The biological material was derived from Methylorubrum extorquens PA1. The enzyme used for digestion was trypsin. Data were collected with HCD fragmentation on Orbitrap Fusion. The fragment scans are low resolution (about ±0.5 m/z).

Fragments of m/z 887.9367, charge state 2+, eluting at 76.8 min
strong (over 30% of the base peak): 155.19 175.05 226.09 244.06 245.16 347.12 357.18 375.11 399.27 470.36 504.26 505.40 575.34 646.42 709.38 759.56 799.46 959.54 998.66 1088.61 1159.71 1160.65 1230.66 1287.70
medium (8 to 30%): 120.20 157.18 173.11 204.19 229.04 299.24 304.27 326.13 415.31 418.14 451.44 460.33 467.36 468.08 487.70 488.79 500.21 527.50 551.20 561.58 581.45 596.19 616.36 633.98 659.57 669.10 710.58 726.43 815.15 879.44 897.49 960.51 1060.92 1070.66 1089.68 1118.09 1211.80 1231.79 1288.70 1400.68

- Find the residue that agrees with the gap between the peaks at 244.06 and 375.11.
  The residue matching the gap of 131.05 is methionine (M), residue mass 131.04.

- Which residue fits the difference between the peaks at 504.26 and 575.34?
  The step is 71.08; alanine (A) has residue mass 71.04 and matches it.

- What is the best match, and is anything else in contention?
  ATAMLGAAEAELAAAEER
Probability correct: 0.99

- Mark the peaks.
  155.19 = b2-H2O; 157.18 = y1-H2O; 173.11 = b2; 175.05 = y1; 226.09 = b3-H2O; 244.06 = b3; 304.27 = y2; 357.18 = b4-H2O; 375.11 = b4; 415.31 = y3-H2O; 460.33 = a5; 470.36 = b5-H2O; 504.26 = y4; 575.34 = y5; 616.36 = b7; 646.42 = y6; 759.56 = y7; 959.54 = y9; 960.51 = y9 isotope; 1070.66 = y10-H2O; 1088.61 = y10; 1089.68 = y10 isotope; 1159.71 = y11; 1160.65 = y11 isotope; 1230.66 = y12; 1231.79 = y12 isotope; 1287.70 = y13; 1288.70 = y13 isotope; 1400.68 = y14

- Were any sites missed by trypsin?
  No site was missed.

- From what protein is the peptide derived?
  ATP-binding protein Uup (uup, A0AAX3W9Y0), residues 577 to 594; number of other genes with the same peptide: 1.

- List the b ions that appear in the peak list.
  b2, b3, b4 and b7.

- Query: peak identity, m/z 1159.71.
  m/z 1159.71 represents y11, namely the last 11 residues (AEAELAAAEER), charge 1+.